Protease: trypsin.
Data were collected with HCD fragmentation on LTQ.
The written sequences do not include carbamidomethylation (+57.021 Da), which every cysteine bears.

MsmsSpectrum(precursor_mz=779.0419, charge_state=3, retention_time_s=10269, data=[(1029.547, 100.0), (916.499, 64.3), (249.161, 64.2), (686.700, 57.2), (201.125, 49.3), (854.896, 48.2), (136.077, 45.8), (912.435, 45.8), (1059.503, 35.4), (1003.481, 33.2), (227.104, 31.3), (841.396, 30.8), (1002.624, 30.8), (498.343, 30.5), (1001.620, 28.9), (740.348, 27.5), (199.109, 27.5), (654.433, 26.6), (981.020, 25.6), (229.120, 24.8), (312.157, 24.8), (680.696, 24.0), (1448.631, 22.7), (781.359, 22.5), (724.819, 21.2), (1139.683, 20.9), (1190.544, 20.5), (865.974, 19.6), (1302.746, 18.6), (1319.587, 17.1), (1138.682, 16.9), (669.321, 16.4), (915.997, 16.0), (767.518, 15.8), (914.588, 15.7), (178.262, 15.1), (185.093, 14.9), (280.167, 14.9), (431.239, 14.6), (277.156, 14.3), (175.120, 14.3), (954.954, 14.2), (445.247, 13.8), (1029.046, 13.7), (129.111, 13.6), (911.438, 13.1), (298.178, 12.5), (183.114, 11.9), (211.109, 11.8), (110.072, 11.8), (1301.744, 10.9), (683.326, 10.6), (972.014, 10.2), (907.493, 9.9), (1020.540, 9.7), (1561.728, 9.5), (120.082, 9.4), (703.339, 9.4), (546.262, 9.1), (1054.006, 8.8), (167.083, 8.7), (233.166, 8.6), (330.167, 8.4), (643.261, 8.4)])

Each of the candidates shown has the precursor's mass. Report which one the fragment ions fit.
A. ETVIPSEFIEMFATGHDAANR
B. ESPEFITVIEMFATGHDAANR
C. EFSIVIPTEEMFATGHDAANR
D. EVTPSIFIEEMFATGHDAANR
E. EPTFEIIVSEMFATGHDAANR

EVTPSIFIEEMFATGHDAANR, option D. Counting the matched b and y ions gives 13 for A, 11 for B, 12 for C, 21 for D and 11 for E.

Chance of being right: 99%
Explained peaks:
ion	m/z
y1	175.120
y4	431.239
y5	546.262
y6	683.326
y7	740.348
y8	841.396
y9	912.435
y10	1059.503
y11	1190.544
y12	1319.587
y13	1448.631
y13^2	724.819
y14	1561.728
y14^2	781.359
y15^2	854.896
y16^2	911.438
y17^2	954.954
y18^2	1003.481
y18^3	669.321
y19^2	1054.006
b2	229.120
b3	330.167
b2-18	211.109
b3-18	312.157
a2	201.125
int VTP-18	280.167
int VTP	298.178
int PSIF	445.247
Imm-H	110.072
Imm-F	120.082
Probable co-eluting peptide: YLPETGEEIYHSFLGVPILR/3 at m/z 778.41, with b2 277.156, y4 498.343, y6 654.433, y7 767.518, y8 914.588, y9 1001.620, y10 1138.682, y11 1301.744